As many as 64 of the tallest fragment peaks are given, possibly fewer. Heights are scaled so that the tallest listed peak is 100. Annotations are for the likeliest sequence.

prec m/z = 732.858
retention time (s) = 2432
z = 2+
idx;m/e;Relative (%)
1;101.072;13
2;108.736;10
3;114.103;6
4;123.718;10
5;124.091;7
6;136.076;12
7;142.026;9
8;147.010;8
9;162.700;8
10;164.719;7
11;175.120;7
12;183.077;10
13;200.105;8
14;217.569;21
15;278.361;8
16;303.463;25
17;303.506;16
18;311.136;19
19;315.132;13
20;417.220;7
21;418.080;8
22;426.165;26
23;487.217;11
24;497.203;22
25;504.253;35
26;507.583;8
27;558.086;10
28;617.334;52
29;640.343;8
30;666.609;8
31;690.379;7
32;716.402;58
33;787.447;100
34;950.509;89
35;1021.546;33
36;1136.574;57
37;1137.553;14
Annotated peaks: 175.120 y1 +R; 417.220 y3 +QN; 504.253 y4 +S; 617.334 y5 +L; 716.402 y6 +V; 787.447 y7 +A; 950.509 y8 +Y; 1021.546 y9 +A; 1136.574 y10 +D; 487.217 y4-NH3; 183.077 b2-H2O; 311.136 b3-H2O; 426.165 b4-H2O; 497.203 b5-H2O; 200.105 internal AQ; 315.132 internal AQD; 101.072 imm(Q); 136.076 imm(Y)
Possible identities:
- EAQDAYAVLSQNR (firm)
Elemental formula: C61H97N19O23
Theoretical neutral mass: 1463.7005 Da
Neutral mass: 1463.701 Da
Order not shown by the fragments: E1-Q3, Q11-N12

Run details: The sample analysed here came from Drosophila melanogaster. The sample: material: cultured cells; medium: Schneider's Drosophila medium; time: 48 h. Proteins were digested with trypsin. The spectra come from Q Exactive HF, and fragmentation was by HCD.